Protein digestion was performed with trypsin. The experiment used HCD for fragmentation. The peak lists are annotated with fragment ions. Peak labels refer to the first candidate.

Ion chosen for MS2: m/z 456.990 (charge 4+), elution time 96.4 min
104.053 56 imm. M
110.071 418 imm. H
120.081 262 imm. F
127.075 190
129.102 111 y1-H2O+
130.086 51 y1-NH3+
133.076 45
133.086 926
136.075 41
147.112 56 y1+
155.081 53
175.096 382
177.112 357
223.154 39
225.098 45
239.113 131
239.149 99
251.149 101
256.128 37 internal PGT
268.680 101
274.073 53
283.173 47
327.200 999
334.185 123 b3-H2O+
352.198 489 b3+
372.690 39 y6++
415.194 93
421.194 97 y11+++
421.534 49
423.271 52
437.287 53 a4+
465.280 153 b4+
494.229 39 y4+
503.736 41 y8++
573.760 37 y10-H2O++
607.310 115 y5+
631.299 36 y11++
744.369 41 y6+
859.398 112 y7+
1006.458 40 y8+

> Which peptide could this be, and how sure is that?
- ITHLVPGTFN[+0.9840]HLESMK - 0.99